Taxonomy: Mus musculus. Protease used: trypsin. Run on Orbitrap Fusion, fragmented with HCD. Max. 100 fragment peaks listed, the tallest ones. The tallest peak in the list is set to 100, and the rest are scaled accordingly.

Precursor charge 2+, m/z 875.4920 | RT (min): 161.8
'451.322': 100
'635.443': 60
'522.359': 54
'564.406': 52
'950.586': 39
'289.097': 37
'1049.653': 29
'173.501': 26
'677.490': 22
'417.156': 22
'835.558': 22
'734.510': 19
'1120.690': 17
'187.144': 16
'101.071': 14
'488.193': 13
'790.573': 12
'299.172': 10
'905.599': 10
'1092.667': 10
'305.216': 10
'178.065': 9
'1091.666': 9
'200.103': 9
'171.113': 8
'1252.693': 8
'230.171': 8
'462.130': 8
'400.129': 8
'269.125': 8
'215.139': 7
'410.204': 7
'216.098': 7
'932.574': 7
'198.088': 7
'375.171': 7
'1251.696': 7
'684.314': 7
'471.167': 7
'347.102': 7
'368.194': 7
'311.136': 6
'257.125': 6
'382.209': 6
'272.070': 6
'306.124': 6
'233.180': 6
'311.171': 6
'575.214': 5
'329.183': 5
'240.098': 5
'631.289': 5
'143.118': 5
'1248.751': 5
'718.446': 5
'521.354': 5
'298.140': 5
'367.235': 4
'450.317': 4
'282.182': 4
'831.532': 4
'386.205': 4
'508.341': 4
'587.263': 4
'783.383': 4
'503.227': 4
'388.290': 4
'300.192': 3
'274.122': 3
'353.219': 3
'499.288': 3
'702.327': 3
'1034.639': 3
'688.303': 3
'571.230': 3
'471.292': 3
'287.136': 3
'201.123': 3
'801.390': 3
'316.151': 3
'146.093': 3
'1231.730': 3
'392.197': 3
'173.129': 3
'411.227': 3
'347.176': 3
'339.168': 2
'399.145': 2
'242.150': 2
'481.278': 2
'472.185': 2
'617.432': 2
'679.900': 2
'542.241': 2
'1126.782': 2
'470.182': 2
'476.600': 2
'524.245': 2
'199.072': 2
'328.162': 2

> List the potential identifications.
VAQSLC(+57.02)GEDLIIK(+304.21) [99%]

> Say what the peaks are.
451.322 y1 +K(+304.21), 564.406 y2 +I, 677.490 y3 +I, 790.573 y4 +L, 905.599 y5 +D, 1034.639 y6 +E, 1091.666 y7 +G, 1251.696 y8 +C(+57.02), 171.113 b2 +VA, 299.172 b3 +Q, 386.205 b4 +S, 499.288 b5 +L, 368.194 b4-H2O, 481.278 b5-H2O, 143.118 a2, 471.292 a5, 269.125 AQS-H2O internal, 287.136 AQS internal, 311.171 QSL-H2O internal, 329.183 QSL internal, 347.102 C(+57.02)GE internal, 462.130 C(+57.02)GED internal, 101.071 immonium Q, 305.216 cleaved tag, 1092.667 y7 iso1, 1252.693 y8 iso1

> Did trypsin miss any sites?
There are none.

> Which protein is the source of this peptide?
TAR DNA-binding protein 43 (Tardbp, Q921F2), residues 239 to 251.